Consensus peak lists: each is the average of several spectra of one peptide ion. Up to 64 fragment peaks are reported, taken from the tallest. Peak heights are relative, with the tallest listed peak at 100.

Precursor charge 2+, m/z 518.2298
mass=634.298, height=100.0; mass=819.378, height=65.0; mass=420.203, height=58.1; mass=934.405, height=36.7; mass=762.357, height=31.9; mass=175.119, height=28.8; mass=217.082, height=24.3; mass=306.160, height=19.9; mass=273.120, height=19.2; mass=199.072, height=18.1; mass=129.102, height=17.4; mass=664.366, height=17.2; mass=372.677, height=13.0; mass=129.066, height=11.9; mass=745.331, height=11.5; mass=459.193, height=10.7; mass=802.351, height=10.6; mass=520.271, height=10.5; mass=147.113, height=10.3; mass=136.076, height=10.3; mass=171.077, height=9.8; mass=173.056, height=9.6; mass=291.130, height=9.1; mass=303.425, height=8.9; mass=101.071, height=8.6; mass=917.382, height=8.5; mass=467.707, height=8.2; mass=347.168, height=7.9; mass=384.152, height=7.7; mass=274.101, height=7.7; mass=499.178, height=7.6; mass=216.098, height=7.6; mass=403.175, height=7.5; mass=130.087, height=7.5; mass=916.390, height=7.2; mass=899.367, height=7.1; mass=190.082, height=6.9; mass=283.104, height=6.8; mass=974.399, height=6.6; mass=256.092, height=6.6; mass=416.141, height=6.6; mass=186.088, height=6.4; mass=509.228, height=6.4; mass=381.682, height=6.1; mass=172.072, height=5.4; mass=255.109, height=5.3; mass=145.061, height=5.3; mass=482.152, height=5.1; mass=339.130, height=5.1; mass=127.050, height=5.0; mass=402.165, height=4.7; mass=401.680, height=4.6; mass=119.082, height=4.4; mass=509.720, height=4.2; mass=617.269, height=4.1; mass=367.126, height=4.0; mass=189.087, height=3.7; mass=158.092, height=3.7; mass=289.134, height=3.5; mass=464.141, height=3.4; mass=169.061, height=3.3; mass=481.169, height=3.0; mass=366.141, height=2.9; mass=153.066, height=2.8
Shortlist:
  TN(deam)GQDVNMR 99%
Elemental formula: C39H66N14O17S | Monoisotopic mass: 1034.4451 Da | Share of listed intensity explained: 72%
Ion assignments: 175.119 -> y1 | 306.160 -> y2 | 420.203 -> y3 | 634.298 -> y5 | 762.357 -> y6 | 381.682 -> y6++ | 819.378 -> y7 | 934.405 -> y8 | 467.707 -> y8++ | 217.082 -> b2 | 274.101 -> b3 | 402.165 -> b4 | 158.092 -> y1-NH3 | 289.134 -> y2-NH3 | 403.175 -> y3-NH3 | 617.269 -> y5-NH3 | 745.331 -> y6-NH3 | 372.677 -> y6-H2O++ | 802.351 -> y7-NH3 | 401.680 -> y7-NH3++ | 916.390 -> y8-H2O | 917.382 -> y8-NH3 | 459.193 -> y8-NH3++ | 199.072 -> b2-H2O | 256.092 -> b3-H2O | 384.152 -> b4-H2O | 499.178 -> b5-H2O | 189.087 -> a2 | 509.228 -> precursor-H2O++ | 509.720 -> precursor-NH3++ | 145.061 -> internal N(deam)G-CO | 173.056 -> internal N(deam)G | 186.088 -> internal GQ | 416.141 -> internal N(deam)GQD | 101.071 -> immonium Q

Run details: Sample origin: Escherichia coli. Fragmentation method: HCD.